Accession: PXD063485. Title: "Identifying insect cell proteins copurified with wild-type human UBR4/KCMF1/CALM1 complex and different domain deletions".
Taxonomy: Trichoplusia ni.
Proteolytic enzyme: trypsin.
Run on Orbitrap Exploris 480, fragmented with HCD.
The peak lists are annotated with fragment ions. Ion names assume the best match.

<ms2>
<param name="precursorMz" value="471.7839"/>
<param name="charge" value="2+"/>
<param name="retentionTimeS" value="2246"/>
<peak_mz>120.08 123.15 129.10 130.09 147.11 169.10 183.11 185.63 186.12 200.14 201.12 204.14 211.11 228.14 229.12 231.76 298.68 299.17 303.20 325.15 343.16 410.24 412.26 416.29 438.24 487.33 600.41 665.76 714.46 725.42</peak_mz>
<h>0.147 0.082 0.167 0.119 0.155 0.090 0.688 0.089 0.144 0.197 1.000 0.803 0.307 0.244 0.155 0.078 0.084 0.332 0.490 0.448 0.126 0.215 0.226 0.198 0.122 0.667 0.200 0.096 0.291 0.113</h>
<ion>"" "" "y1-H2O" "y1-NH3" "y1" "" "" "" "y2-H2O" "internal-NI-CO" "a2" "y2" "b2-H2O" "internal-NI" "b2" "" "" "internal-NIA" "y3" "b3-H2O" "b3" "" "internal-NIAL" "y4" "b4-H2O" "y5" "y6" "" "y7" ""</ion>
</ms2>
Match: EVNIALVGK
Probability: 99%
Alternative assignments: nothing close
Theoretical neutral mass: 941.5546 Da; Mass error: -1.4 ppm; Share of listed intensity explained: 79%; Cleavages seen: 7 of 8; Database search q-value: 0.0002; From protein: CTP synthase (LOC113507725, A0A7E5X1B5); Observed mass: 941.553 Da; Order not shown by the fragments: E1-V2